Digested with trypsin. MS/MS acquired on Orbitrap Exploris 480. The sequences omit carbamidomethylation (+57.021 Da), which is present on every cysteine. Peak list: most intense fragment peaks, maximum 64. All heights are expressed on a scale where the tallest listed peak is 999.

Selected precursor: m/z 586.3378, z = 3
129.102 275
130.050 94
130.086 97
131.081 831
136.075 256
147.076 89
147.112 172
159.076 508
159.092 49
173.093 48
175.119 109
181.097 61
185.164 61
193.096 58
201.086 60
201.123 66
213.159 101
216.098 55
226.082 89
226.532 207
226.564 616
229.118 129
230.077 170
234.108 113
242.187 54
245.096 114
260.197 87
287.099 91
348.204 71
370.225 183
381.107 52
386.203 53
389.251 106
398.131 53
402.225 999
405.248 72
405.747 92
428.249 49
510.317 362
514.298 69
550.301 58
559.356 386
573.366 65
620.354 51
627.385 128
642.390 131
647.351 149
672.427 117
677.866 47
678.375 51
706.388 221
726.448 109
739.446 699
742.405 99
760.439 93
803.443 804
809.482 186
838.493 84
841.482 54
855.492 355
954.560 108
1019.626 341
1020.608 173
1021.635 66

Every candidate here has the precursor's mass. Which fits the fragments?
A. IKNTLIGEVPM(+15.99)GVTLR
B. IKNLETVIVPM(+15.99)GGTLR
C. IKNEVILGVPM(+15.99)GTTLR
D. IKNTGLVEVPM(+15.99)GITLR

Select D (IKNTGLVEVPM(+15.99)GITLR). Totals of matched b and y ions: 3 for A, 3 for B, 3 for C and 13 for D.

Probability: 99%
What each peak is:
y1	175.119
b2	242.187
y7-CH4SO++	370.225
internal NTGL	386.203
y3	389.251
y7++	402.225
b8++	428.249
b5	514.298
y5	559.356
b6	627.385
y6-CH4SO	642.390
y6	706.388
b7	726.448
y7-CH4SO	739.446
y7	803.443
b8	855.492
b9	954.560